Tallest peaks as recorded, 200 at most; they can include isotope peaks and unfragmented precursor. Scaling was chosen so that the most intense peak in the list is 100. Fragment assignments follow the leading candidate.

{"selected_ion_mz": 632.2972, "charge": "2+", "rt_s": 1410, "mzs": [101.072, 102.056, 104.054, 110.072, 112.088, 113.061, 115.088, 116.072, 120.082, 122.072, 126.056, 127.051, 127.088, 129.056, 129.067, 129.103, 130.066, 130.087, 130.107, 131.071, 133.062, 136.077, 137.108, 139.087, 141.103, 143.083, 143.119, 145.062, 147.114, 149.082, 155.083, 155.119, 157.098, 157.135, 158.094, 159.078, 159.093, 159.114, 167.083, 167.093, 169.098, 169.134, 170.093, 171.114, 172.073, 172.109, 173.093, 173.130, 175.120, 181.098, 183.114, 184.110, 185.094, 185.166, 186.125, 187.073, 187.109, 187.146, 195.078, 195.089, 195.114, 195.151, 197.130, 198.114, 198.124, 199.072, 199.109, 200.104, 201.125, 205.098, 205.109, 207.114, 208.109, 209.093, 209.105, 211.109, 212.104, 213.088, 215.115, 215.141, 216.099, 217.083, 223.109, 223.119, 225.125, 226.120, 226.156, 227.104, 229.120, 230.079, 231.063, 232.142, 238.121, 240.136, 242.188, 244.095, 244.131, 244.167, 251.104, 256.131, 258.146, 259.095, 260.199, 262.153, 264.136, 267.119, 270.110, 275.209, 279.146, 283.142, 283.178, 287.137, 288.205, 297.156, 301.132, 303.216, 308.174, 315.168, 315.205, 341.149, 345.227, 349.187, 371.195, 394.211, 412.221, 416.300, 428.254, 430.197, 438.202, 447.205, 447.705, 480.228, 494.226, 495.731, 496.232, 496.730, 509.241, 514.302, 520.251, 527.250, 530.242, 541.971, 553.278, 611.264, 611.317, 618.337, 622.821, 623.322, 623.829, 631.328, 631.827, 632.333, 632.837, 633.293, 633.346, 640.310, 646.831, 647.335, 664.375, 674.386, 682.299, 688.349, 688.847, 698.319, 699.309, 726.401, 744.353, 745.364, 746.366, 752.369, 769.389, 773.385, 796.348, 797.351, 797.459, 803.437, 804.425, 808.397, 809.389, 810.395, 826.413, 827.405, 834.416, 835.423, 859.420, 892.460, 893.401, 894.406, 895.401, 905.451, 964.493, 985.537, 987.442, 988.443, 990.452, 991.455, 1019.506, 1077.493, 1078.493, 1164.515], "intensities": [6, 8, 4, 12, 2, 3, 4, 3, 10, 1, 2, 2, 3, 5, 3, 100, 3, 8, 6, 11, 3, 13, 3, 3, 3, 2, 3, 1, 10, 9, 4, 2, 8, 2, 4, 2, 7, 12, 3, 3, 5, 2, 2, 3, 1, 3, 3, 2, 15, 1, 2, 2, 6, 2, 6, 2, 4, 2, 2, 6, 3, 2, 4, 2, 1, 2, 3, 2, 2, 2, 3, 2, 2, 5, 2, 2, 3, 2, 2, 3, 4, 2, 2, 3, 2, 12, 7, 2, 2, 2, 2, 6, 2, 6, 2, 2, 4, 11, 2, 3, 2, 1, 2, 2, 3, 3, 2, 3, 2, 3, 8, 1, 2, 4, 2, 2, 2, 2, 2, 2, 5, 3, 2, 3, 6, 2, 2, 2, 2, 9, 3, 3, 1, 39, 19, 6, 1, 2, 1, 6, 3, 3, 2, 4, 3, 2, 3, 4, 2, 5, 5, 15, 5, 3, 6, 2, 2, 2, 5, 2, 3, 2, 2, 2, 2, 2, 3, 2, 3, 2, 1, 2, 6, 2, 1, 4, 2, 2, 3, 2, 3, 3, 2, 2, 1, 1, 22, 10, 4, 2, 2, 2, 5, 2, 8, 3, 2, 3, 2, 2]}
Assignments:
- y_1 +R, 175.120
- y_2 +S, 262.153
- y_3 +S, 349.187
- y_4 +M, 480.228
- y_5 +M, 611.264
- y_6 +A, 682.299
- y_7 +N, 796.348
- y_8 +P, 893.401
- y_8(2+), 447.205
- y_9 +P, 990.452
- y_9(2+), 495.731
- y_10 +S, 1077.493
- y_11 +S, 1164.515
- b_2 +VS, 187.109
- b_4 +SP, 371.195
- y_1-NH3, 158.094
- y_8-H2O(2+), 438.202
- y_10-H2O(2+), 530.242
- b_2-H2O, 169.098
- b_3-H2O, 256.131
- a_2, 159.114
- int(PNA), 283.142
- Imm-M, 104.054
- Imm-R-NH3, 112.088
- y_8(2+) iso1, 447.705
- y_9(2+) iso1, 496.232
- y_9(2+) iso2, 496.730
- y_7 iso1, 797.351
- y_8 iso1, 894.406
- y_9 iso1, 991.455
- y_10 iso1, 1078.493
Candidate: VSSPPNAMMSSR
How sure: 99%
Mods: none | Elemental formula: C50H86N16O18S2 | Calculated mass: 1262.5747 Da | Bonds covered: 11 of 11 | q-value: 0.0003 | From protein: Nuclear receptor coactivator 3 (NCOA3, Q9Y6Q9) | Position in protein: 1328-1339 | Taxon: Homo sapiens | Measured neutral mass: 1262.580 Da

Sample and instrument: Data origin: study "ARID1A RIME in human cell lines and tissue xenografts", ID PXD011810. The sample was sourced from Homo sapiens. The sample: treatment: BRG1 immunoprecipitation; extract: chromatin-bound proteins (RIME); method: Q Exactive HF, data-dependent MS2, label-free. Enzyme used for proteolysis: trypsin. Fragmented using HCD.